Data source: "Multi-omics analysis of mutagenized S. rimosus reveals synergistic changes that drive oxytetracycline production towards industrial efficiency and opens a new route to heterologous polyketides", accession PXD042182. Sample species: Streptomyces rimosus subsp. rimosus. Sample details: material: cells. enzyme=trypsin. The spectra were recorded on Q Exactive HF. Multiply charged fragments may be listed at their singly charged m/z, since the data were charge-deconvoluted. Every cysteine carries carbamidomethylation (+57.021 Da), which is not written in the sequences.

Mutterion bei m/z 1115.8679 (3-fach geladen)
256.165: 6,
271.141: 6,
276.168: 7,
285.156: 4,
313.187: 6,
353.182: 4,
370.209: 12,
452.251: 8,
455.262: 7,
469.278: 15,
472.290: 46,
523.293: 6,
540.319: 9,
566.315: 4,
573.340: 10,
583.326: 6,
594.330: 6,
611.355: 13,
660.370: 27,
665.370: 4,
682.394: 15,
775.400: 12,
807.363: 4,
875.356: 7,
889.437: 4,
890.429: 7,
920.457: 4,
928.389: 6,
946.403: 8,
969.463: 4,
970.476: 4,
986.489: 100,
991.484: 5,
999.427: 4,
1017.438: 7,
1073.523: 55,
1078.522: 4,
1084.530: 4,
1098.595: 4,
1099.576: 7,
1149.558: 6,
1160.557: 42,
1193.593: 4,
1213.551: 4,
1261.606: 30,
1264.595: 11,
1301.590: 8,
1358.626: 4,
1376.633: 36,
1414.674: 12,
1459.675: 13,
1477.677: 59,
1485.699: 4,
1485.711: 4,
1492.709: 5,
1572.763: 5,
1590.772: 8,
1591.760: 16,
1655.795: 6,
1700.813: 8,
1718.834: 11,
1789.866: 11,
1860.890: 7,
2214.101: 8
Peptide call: GVVNVAAAGN[Deamidated]SNMDLAAAQLTDTSSPNDSTPVTR
Confidence: 50%
Other candidates: GVVNVAAAGNSN[Deamidated]MDLAAAQLTDTSSPNDSTPVTR, probability 45%
Protein's organism: Streptomyces rimosus | Observed mass: 3344.582 Da
Fragment assignments (first sequence): 256.165 b3+, 271.141 internal AAQ, 276.168 y2+, 285.156 internal NVA, 313.187 internal VVN, 353.182 b4-NH3+, 370.209 b4+, 452.251 b5-NH3+, 455.262 y4-NH3+, 469.278 b5+, 472.290 y4+, 523.293 b6-NH3+, 540.319 b6+, 573.340 y5+, 594.330 b7-NH3+, 611.355 b7+, 660.370 y6+, 665.370 b8-NH3+, 682.394 b8+, 775.400 y7+, 889.437 y8+, 969.463 y9-NH3+, 986.489 y9+, 1073.523 y10+, 1160.557 y11+, 1261.606 y12+, 1301.590 b14+, 1358.626 y13-H2O+, 1376.633 y13+, 1414.674 b15+, 1459.675 y14-H2O+, 1477.677 y14+, 1485.699 b16+, 1572.763 y15-H2O+, 1590.772 y15+, 1700.813 y16-H2O+, 1718.834 y16+, 1789.866 y17+, 1860.890 y18+